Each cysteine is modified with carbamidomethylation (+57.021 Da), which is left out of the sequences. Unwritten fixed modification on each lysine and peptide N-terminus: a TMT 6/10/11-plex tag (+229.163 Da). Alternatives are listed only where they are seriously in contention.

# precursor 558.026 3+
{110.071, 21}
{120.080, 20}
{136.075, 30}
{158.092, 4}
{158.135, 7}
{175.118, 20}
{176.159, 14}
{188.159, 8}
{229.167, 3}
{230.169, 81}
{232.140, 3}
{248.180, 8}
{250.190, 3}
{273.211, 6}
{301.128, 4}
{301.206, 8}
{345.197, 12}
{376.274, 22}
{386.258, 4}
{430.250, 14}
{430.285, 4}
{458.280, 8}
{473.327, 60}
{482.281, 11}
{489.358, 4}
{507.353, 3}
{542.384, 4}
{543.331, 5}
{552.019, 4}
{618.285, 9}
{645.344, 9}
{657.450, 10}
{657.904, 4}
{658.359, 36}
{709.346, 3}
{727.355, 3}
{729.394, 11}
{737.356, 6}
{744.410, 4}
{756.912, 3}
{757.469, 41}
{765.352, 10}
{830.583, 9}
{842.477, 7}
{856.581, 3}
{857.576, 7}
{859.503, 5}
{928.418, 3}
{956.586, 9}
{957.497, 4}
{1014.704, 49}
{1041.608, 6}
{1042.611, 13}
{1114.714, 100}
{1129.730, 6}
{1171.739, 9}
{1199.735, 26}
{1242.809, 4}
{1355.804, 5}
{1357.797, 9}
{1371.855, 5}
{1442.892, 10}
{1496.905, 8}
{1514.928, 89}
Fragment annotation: 376.274 (y1), 473.327 (y2), 830.583 (y3), 1014.704 (y5), 1129.730 (y6), 1242.809 (y7), 1371.855 (y8), 301.206 (b1), 430.250 (b2), 543.331 (b3), 658.359 (b4), 729.394 (b5), 842.477 (b6), 1199.735 (b7), 273.211 (a1), 1171.739 (a7), 552.019 (precursor-H2O(3+)), 542.384 (internal ALK), 230.169 (tag ion)
Likeliest peptide: AEIDALKPK - 0.99
Modifications: only the fixed ones | Calculated monoisotopic mass: 1671.0539 Da | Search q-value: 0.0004 | Stretches of unproven order: none

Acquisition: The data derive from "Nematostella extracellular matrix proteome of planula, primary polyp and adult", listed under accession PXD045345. Species: Nematostella vectensis. Sample conditions: material: decellularized mesoglea (extracellular matrix). Protease used: trypsin. MS instrument: Q Exactive.